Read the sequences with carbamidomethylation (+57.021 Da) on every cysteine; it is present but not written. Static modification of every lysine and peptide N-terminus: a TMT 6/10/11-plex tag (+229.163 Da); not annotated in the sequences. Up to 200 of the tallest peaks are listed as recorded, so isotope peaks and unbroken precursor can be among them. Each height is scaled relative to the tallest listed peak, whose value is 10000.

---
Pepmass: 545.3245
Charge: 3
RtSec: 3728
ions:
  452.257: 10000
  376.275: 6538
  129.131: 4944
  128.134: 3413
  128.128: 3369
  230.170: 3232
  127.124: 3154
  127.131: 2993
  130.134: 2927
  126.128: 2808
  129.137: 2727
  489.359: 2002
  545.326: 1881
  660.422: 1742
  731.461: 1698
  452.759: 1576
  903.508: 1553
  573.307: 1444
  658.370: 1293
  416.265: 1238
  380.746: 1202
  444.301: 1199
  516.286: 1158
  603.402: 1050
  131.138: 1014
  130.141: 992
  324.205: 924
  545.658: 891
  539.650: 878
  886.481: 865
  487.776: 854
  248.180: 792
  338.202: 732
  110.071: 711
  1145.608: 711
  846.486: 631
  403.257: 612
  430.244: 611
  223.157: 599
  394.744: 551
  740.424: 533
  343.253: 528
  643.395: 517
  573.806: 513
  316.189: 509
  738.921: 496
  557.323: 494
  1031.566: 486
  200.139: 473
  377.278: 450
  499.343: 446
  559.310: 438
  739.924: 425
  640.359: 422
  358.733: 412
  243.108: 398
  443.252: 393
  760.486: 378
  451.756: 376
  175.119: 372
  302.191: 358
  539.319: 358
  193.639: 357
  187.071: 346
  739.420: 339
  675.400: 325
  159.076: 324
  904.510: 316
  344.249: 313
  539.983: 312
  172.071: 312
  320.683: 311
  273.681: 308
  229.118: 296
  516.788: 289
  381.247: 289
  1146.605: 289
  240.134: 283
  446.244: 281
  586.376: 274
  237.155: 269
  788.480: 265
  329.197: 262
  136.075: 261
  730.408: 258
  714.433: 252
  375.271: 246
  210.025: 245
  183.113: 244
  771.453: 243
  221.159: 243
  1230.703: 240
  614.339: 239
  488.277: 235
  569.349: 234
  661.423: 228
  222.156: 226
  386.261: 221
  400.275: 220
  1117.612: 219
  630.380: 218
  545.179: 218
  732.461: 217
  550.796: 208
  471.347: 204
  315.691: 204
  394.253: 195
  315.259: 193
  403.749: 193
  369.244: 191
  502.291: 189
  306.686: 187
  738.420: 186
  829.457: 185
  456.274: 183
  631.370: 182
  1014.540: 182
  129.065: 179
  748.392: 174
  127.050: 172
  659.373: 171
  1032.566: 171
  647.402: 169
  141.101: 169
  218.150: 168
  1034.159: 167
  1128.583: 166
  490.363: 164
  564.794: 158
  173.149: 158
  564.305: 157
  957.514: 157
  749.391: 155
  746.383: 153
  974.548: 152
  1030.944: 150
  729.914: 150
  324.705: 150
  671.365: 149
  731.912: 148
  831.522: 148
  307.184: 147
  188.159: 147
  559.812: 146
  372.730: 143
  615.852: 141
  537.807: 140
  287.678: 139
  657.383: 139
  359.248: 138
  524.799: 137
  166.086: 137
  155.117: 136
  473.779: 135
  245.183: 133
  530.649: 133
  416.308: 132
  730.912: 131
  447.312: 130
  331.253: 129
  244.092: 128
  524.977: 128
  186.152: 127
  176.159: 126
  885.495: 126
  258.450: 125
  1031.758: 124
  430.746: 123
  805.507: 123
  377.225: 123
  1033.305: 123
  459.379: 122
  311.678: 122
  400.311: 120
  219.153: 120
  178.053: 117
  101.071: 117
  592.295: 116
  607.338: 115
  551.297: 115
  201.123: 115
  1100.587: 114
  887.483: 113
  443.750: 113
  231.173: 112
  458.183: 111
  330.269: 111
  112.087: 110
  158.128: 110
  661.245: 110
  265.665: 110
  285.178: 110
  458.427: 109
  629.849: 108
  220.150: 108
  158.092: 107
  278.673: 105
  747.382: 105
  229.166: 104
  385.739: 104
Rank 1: RSTTLDAGNIK [99%]
Share of listed intensity explained: 75% | Precursor neutral mass: 1632.952 Da | Stretches of unproven order: none
Ions assigned: 101.071 internal-AG-CO | 112.087 imm R-NH3 | 126.128 reporter | 127.124 reporter | 127.131 reporter | 128.128 reporter | 128.134 reporter | 129.065 internal-AG | 129.131 reporter | 129.137 reporter | 130.134 reporter | 130.141 reporter | 131.138 reporter | 159.076 internal-DA-CO | 172.071 internal-GN | 187.071 internal-DA | 193.639 b1++ | 201.123 internal-LD-CO | 229.118 internal-LD | 230.170 intact tag | 231.173 intact tag iso1 | 237.155 b2++ | 243.108 internal-AGN | 244.092 internal-DAG | 245.183 y2++ | 278.673 b3-H2O++ | 287.678 b3++ | 329.197 b4-H2O++ | 338.202 b4++ | 359.248 y1-NH3 | 376.275 y1 | 377.278 y1 iso1 | 385.739 b5-H2O++ | 394.744 b5++ | 443.252 b6-H2O++ | 443.750 b6-H2O++ iso1 | 452.257 b6++ | 452.759 b6++ iso1 | 456.274 b2-NH3 | 471.347 y2-H2O | 487.776 b7++ | 488.277 b7++ iso1 | 489.359 y2 | 490.363 y2 iso1 | 516.286 b8++ | 516.788 b8++ iso1 | 539.319 precursor-H2O+++ | 539.650 precursor-NH3+++ | 539.983 precursor-NH3+++ iso1 | 545.326 precursor+++ | 545.658 precursor+++ iso1 | 557.323 b3-NH3 | 564.305 b9-H2O++ | 564.794 b9-NH3++ | 573.307 b9++ | 573.806 b9++ iso1 | 586.376 y3-NH3 | 603.402 y3 | 615.852 y10-H2O++ | 629.849 b10++ | 643.395 y4-NH3 | 647.402 a4 | 657.383 b4-H2O | 658.370 b4-NH3 | 659.373 b4-NH3 iso1 | 660.422 y4 | 661.423 y4 iso1 | 675.400 b4 | 714.433 y5-NH3 | 731.461 y5 | 732.461 y5 iso1 | 760.486 a5 | 771.453 b5-NH3 | 788.480 b5 | 829.457 y6-NH3 | 846.486 y6 | 885.495 b6-H2O | 886.481 b6-NH3 | 887.483 b6-NH3 iso1 | 903.508 b6 | 904.510 b6 iso1 | 957.514 b7-NH3 | 974.548 b7 | 1014.540 b8-NH3 | 1031.566 b8 | 1032.566 b8 iso1 | 1117.612 a9 | 1128.583 b9-NH3 | 1145.608 b9 | 1146.605 b9 iso1

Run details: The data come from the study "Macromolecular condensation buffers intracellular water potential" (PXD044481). The biological material was derived from Mus musculus. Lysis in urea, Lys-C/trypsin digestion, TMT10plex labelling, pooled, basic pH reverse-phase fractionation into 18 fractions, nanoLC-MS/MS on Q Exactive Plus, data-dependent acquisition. Sample conditions: material: primary lung fibroblasts; tmt channels: control, hypoosmotic, hyperosmotic, low temperature, high temperature (duplicates) mixed in one run. Protease used: trypsin. Fragmentation used: HCD.